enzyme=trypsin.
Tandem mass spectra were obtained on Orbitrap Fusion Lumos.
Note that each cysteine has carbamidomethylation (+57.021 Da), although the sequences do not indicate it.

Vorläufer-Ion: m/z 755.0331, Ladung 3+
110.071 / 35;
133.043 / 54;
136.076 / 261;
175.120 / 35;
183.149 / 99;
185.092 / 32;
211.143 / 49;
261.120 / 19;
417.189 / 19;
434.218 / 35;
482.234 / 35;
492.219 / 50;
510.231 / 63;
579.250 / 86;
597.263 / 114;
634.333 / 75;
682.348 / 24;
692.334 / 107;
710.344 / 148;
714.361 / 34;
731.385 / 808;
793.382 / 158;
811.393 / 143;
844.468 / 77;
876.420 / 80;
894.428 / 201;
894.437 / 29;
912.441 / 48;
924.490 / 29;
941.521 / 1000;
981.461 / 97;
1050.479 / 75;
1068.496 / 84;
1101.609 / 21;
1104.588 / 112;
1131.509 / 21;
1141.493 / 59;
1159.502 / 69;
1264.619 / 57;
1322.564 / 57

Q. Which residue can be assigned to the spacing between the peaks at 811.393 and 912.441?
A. They sit 101.048 apart, and that matches threonine (T) (residue mass 101.048).

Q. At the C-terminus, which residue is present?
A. R, that is, arginine.

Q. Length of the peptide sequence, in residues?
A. It contains 20 residues.

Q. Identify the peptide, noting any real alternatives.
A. {"HGDSISITTSCYPLPSICVR": 0.99}

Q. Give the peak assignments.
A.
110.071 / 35 imm. H;
133.043 / 54 imm. C(cam);
136.076 / 261 imm. Y;
175.120 / 35 y1;
183.149 / 99 int(PL-CO);
185.092 / 32 int(PS);
211.143 / 49 int(PL);
261.120 / 19 unknown;
417.189 / 19 y3-NH3;
434.218 / 35 y3;
482.234 / 35 a5;
492.219 / 50 b5-H2O;
510.231 / 63 b5;
579.250 / 86 b6-H2O;
597.263 / 114 b6;
634.333 / 75 y5;
682.348 / 24 a7;
692.334 / 107 b7-H2O;
710.344 / 148 b7;
714.361 / 34 y6-NH3;
731.385 / 808 y6;
793.382 / 158 b8-H2O;
811.393 / 143 b8;
844.468 / 77 y7;
876.420 / 80 unknown;
894.428 / 201 b9-H2O;
894.437 / 29 unknown;
912.441 / 48 b9;
924.490 / 29 y8-NH3;
941.521 / 1000 y8;
981.461 / 97 b10-H2O;
1050.479 / 75 unknown;
1068.496 / 84 unknown;
1101.609 / 21 unknown;
1104.588 / 112 y9;
1131.509 / 21 a11;
1141.493 / 59 b11-H2O;
1159.502 / 69 b11;
1264.619 / 57 y10;
1322.564 / 57 b12